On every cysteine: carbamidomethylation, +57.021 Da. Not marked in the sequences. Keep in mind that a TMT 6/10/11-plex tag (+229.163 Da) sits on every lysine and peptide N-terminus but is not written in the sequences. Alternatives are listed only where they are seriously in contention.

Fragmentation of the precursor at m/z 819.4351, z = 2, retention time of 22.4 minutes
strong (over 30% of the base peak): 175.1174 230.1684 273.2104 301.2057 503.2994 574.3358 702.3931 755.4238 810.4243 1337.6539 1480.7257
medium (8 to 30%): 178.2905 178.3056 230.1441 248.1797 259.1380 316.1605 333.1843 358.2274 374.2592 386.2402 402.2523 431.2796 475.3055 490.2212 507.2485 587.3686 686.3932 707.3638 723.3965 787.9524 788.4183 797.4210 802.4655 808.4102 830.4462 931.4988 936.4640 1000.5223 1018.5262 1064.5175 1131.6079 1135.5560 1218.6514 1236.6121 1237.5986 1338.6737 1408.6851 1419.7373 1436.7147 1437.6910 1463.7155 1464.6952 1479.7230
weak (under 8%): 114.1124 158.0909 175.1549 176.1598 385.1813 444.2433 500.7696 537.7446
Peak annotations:
  158.0909 y1-NH3
  175.1174 y1
  230.1684 tag ion
  259.1380 y2-NH3
  273.2104 a1
  301.2057 b1
  316.1605 y3-NH3
  333.1843 y3
  374.2592 a2
  402.2523 b2
  475.3055 a3
  490.2212 y5-NH3
  503.2994 b3
  507.2485 y5
  574.3358 b4
  702.3931 b5
  707.3638 y7
  808.4102 y8
  810.4243 prec-H2O^2
  830.4462 b6
  931.4988 b7
  936.4640 y9
  1000.5223 b8-H2O
  1018.5262 b8
  1064.5175 y10
  1131.6079 b9
  1135.5560 y11
  1218.6514 b10
  1236.6121 y12
  1337.6539 y13
Plausible peptides: {"ATTAQQTSLSSGTR": "almost certain"}
PTMs: only the fixed ones
Molecular formula: C63[13C]4H117N20[15N]O26
Calculated mass: 1636.8583 Da
Bonds covered: 12 of 13
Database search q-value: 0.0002
Protein: SURP and G-patch domain-containing protein 2 (Sugp2, Q8CH09)
Protein's organism: Mus musculus
Neutral mass: 1636.856 Da
Order taken from the database: G12-T13

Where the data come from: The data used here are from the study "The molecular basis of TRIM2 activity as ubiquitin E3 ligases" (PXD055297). Species listed for the study: Homo sapiens and Mus musculus. Experimental condition: method: TMT isobaric labelling, high pH reversed-phase fractionation, nanoLC-MS/MS DDA; fraction: fraction 7. For digestion, trypsin was used. Fragmentation method: HCD.